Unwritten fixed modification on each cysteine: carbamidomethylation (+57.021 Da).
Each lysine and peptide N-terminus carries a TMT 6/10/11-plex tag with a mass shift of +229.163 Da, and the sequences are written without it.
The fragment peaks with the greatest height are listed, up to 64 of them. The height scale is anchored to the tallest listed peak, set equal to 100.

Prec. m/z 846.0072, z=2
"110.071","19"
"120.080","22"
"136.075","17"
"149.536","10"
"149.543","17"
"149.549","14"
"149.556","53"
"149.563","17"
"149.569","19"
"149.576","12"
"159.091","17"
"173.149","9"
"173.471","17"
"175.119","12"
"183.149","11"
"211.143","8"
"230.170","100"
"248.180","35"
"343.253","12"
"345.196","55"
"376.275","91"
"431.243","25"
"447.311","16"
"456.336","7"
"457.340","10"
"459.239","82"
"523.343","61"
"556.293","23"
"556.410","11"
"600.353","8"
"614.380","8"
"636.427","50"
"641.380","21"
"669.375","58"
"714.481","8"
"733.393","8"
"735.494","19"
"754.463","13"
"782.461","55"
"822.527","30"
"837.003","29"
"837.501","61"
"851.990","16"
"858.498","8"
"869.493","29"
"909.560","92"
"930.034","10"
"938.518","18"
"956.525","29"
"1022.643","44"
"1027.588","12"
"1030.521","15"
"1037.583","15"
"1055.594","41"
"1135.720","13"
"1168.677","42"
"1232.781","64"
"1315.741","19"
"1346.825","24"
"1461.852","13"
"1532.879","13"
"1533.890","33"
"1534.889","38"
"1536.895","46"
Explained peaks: 230.170 whole tag | 909.560 y6 | 376.275 y1 | 459.239 b2 | 1232.781 y9 | 837.501 precursor-17^2+ | 523.343 y2 | 669.375 b4 | 782.461 b5 | 345.196 b1 | 636.427 y3 | 1022.643 y7 | 1168.677 b9 | 1055.594 b8 | 822.527 y5 | 956.525 b7 | 869.493 b6 | 837.003 precursor-18^2+ | 431.243 a2 | 1346.825 y10 | 556.293 b3 | 120.080 immonium F | 641.380 a4 | 735.494 y4 | 1315.741 b10 | 938.518 b7-18 | 1037.583 b8-18 | 1135.720 y8 | 754.463 a5 | 183.149 internal PL-28 | 211.143 internal PL
ID: DNPLLSSVLFK - 0.99
Chemical formula: C73[13C]8H133N15[15N]2O21
Monoisotopic mass: 1690.0071 Da
Mass error: -4.3 ppm
Cleavages seen: 10 of 10
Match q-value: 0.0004
From protein: 14-3-3 domain-containing protein (CTHT_0065930, G0SGD5)
Species: Chaetomium thermophilum
Order taken from the database: none

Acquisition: The material is from Thermochaetoides thermophila. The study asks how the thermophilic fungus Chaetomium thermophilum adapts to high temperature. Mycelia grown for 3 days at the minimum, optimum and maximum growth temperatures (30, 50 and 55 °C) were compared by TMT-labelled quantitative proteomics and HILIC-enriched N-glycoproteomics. Conditions of this sample: strain: CGMCC 3.17990; material: mycelium; medium: CCM medium; time: 3 days growth; temperature: 30, 50 and 55 °C mixed in one TMT set; fraction: 2. The digesting enzyme was trypsin. Precursors were fragmented using HCD; instrument: Q Exactive Plus.